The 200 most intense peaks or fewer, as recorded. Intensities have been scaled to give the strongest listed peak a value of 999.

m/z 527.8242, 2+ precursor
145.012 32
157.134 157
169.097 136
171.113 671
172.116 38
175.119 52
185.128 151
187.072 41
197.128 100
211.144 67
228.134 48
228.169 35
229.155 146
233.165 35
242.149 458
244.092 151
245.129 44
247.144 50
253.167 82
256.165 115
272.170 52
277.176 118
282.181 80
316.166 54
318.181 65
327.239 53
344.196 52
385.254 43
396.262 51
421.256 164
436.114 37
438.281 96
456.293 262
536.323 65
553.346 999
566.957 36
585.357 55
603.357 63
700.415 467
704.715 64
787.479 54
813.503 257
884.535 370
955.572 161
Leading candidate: VAALFPALRP, probability 0.99
Error: +0.3 ppm; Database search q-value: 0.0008; Taxon: Homo sapiens; Measured neutral mass: 1053.634 Da; Termini: one end was not made by the enzyme; Order taken from the database: R9-P10
Fragment annotation:
- y5, 553.346
- b2, 171.113
- y6, 700.415
- b3, 242.149
- y8, 884.535
- y4, 456.293
- y7, 813.503
- y9, 955.572
- internal-AL-CO, 157.134
- internal-AL, 185.128
- internal-PA, 169.097
- y5²⁺, 277.176
- internal-AAL, 256.165
- y4-H2O, 438.281
- internal-PAL, 282.181
- y5-NH3, 536.323
- internal-FPA, 316.166
- y2, 272.170
- internal-FP, 245.129
- y3, 385.254
- b2 isotope, 172.116

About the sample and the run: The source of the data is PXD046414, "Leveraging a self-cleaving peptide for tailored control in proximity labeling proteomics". The sample is from Homo sapiens. The sample: material: cells; extract: streptavidin pull-down of biotinylated proteins. The digestion used trypsin. Mass spectrometer used: Q Exactive HF. Peaks come from MaxQuant's processed lists, in which most multiply charged fragments are given as 1+.